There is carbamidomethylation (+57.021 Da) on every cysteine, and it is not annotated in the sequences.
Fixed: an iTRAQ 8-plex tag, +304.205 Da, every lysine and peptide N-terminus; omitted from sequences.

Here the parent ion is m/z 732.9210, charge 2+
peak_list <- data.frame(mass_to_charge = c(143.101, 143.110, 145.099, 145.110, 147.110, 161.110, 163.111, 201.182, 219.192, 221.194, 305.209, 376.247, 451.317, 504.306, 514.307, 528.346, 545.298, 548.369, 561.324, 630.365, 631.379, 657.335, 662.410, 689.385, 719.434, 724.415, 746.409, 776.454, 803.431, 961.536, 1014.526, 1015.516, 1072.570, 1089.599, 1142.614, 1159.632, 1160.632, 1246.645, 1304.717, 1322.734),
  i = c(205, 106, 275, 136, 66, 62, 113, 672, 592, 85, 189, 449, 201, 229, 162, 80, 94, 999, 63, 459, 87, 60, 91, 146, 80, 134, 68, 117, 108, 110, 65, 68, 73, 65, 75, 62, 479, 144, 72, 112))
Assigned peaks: [(376.247, "b1"), (451.317, "y1"), (504.306, "b2"), (545.298, "y8++"), (561.324, "b3"), (662.410, "y3"), (689.385, "b4"), (719.434, "y4"), (724.415, "precursor-NH3++"), (746.409, "b5"), (776.454, "y5"), (803.431, "b6"), (961.536, "y7"), (1014.526, "b8"), (1072.570, "y8-NH3"), (1089.599, "y8")]
Interpretation: AQGQGGPNK
Confidence: 0.99
Mods: only the fixed ones | Chemical formula: C48[13C]14H105N19[15N]2O19 | Precursor error: -2.2 ppm | Cleavages seen: 7 of 8 | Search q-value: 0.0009 | Source protein: T-complex protein 1 subunit delta (C7M84_016261, A0A423SNI6) | Location: 227-235 | Organism: Penaeus vannamei

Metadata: The sample was prepared from Penaeus vannamei. Conditions of this sample: material: hepatopancreas; treatment: white spot syndrome virus infection; time: 12 h post infection. The digesting enzyme was trypsin. The spectra were recorded on Q Exactive HF.